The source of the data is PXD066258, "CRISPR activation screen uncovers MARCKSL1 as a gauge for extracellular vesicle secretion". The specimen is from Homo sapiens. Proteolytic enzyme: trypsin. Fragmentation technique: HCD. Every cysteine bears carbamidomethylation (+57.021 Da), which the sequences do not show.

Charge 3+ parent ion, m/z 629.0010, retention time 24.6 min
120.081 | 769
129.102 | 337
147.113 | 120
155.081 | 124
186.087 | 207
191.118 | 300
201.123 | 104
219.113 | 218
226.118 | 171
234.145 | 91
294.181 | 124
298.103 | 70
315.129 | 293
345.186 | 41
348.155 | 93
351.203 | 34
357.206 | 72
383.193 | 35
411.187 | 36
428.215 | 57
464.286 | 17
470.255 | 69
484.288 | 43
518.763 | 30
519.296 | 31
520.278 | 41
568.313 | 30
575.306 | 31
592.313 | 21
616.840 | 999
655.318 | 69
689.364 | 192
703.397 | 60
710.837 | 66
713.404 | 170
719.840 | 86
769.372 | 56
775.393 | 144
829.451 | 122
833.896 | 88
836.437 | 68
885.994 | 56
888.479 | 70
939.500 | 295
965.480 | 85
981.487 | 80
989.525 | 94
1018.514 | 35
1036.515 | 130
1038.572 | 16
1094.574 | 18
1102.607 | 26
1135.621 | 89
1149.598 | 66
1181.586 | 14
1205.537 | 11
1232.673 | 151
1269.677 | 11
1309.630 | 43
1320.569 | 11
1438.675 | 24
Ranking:
- ANELPQPPVPEPANAGKR [0.90]
Elemental formula: C82H133N25O26
Calculated mass: 1883.9854 Da
Bond coverage: 8 of 17
Protein match: General transcription factor II-I (GTF2I, P78347)
Species: Homo sapiens
Neutral mass: 1883.981 Da
Peak annotations:
120.081 | 769 [unknown]
129.102 | 337 [unknown]
147.113 | 120 [unknown]
155.081 | 124 [unknown]
186.087 | 207 [b2]
191.118 | 300 [unknown]
201.123 | 104 [unknown]
219.113 | 218 [unknown]
226.118 | 171 [unknown]
234.145 | 91 [unknown]
294.181 | 124 [internal-PPV]
298.103 | 70 [b3-NH3]
315.129 | 293 [b3]
345.186 | 41 [unknown]
348.155 | 93 [unknown]
351.203 | 34 [unknown]
357.206 | 72 [y7^2]
383.193 | 35 [unknown]
411.187 | 36 [b4-NH3]
428.215 | 57 [b4]
464.286 | 17 [unknown]
470.255 | 69 [y9^2]
484.288 | 43 [unknown]
518.763 | 30 [unknown]
519.296 | 31 [internal-PQPPV]
520.278 | 41 [internal-PPVPE]
568.313 | 30 [y11^2]
575.306 | 31 [unknown]
592.313 | 21 [unknown]
616.840 | 999 [y12^2]
655.318 | 69 [unknown]
689.364 | 192 [unknown]
703.397 | 60 [unknown]
710.837 | 66 [unknown]
713.404 | 170 [y7]
719.840 | 86 [unknown]
769.372 | 56 [unknown]
775.393 | 144 [unknown]
829.451 | 122 [unknown]
833.896 | 88 [unknown]
836.437 | 68 [unknown]
885.994 | 56 [unknown]
888.479 | 70 [unknown]
939.500 | 295 [y9]
965.480 | 85 [unknown]
981.487 | 80 [unknown]
989.525 | 94 [unknown]
1018.514 | 35 [unknown]
1036.515 | 130 [unknown]
1038.572 | 16 [y10]
1094.574 | 18 [unknown]
1102.607 | 26 [unknown]
1135.621 | 89 [y11]
1149.598 | 66 [unknown]
1181.586 | 14 [unknown]
1205.537 | 11 [unknown]
1232.673 | 151 [y12]
1269.677 | 11 [unknown]
1309.630 | 43 [unknown]
1320.569 | 11 [unknown]
1438.675 | 24 [unknown]